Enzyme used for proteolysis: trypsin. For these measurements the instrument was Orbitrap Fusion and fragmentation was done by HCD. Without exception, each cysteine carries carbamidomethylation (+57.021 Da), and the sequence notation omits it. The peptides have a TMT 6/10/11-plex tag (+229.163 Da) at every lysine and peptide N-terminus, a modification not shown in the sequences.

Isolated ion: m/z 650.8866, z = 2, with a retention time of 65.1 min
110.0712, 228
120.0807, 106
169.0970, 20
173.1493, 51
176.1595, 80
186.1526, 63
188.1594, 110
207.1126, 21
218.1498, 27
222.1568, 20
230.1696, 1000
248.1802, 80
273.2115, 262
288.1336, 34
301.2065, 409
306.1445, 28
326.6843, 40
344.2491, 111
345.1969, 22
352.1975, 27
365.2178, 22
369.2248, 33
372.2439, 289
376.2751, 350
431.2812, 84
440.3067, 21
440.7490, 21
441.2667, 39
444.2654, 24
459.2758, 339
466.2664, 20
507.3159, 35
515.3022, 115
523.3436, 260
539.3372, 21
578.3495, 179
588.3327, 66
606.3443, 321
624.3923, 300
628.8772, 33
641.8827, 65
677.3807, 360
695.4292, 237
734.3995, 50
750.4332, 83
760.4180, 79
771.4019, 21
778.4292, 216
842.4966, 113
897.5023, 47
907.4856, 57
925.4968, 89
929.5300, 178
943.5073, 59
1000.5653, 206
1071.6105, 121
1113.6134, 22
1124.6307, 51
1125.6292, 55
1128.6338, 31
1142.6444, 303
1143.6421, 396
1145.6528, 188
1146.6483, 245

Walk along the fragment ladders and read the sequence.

A precursor at m/z 650.8866 with charge 2+ means a neutral mass of 1299.759 Da.

The y series is read from the C-terminus and starts from water plus a proton (19.018):
y1 376.2751: +357.2573 = K(+229.16)
y2 523.3436: +147.0685 = F
y3 624.3923: +101.0487 = T
y4 695.4292: +71.0369 = A
y5 842.4966: +147.0674 = F
y6 929.5300: +87.0334 = S
y7 1000.5653: +71.0353 = A
Step from the last y ion to MH+: 300.20 = A with the terminal +229.16

From a start of one proton (1.007), the b ions read from the N-terminal end:
b1 301.2065: +300.1992 = A with the terminal +229.16
b2 372.2439: +71.0374 = A
b3 459.2758: +87.0319 = S
b4 606.3443: +147.0685 = F
b5 677.3807: +71.0364 = A
b6 778.4292: +101.0485 = T
b7 925.4968: +147.0676 = F
What is left from the last b ion to MH+ less water: 357.26 = K(+229.16)

So the match is AASFATFK, and its mass works out to 1299.759 Da.

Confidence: 0.99
Peak annotations: y(1) at 376.2751 | y(2) at 523.3436 | y(3) at 624.3923 | y(4) at 695.4292 | y(5) at 842.4966 | y(6) at 929.5300 | y(7) at 1000.5653 | b(1) at 301.2065 | b(2) at 372.2439 | b(3) at 459.2758 | b(4) at 606.3443 | b(5) at 677.3807 | b(6) at 778.4292 | b(7) at 925.4968 | b(3)-H2O at 441.2667 | b(4)-H2O at 588.3327 | b(6)-H2O at 760.4180 | b(7)-H2O at 907.4856 | a(1) at 273.2115 | a(2) at 344.2491 | a(3) at 431.2812 | a(4) at 578.3495 | a(6) at 750.4332 | a(7) at 897.5023 | prec-H2O^2 at 641.8827 | int. ASF-H2O at 288.1336 | int. ASF at 306.1445 | immonium F at 120.0807 | cleaved tag at 230.1696